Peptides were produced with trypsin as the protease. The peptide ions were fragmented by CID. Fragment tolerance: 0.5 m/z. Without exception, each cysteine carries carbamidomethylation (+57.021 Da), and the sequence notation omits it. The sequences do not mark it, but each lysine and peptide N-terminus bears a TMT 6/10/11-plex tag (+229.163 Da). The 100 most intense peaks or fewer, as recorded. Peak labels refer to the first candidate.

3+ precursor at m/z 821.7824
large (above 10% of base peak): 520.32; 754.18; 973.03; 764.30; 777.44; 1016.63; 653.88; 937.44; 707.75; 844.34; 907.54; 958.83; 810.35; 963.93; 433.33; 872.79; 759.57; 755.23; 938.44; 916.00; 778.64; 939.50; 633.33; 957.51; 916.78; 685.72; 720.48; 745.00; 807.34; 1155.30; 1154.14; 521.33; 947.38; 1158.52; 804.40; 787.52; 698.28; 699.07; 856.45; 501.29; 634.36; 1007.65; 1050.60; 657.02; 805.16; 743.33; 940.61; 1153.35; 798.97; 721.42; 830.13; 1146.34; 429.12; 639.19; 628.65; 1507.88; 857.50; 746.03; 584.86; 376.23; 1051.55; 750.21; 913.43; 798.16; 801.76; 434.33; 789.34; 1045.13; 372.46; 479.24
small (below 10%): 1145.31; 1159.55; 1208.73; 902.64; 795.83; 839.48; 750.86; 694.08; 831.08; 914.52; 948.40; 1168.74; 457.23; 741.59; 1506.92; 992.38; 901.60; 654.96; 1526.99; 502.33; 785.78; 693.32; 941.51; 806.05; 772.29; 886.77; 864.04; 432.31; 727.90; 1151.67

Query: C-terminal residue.
Lysine (K)

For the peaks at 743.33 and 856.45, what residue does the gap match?
For a gap of 113.12, the match is leucine or isoleucine (L/I), with residue mass 113.08.

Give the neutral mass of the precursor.
It is 2462.325 Da, since (m/z − 1.00728) × 3 gives that value.

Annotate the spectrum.
376.23 [y1 +K] | 433.33 [y2 +G] | 520.32 [y3 +S] | 633.33 [y4 +L] | 720.48 [y5 +S] | 777.44 [y6 +G] | 937.44 [y7 +C] | 1050.60 [y8 +L] | 1208.73 [y10 +GT] | 754.18 [y13(2+) +PNS] | 804.40 [y14(2+) +T] | 501.29 [b2 +RD] | 743.33 [b4 +LE] | 372.46 [b4(2+)] | 856.45 [b5 +L] | 957.51 [b6 +T] | 479.24 [b6(2+)] | 1168.74 [b8 +PN] | 584.86 [b8(2+)] | 628.65 [b9(2+) +S] | 657.02 [b10(2+) +G] | 707.75 [b11(2+) +T] | 1526.99 [b12 +L] | 764.30 [b12(2+)] | 844.34 [b13(2+) +C] | 872.79 [b14(2+) +G] | 916.00 [b15(2+) +S] | 839.48 [b5-17] | 434.33 [y2+i] | 521.33 [y3+i] | 634.36 [y4+i] | 721.42 [y5+i] | 857.50 [b5+i] | 938.44 [y7+i] | 1051.55 [y8+i]

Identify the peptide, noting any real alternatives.
RDLELTPNSGTLCGSLSGK (secure)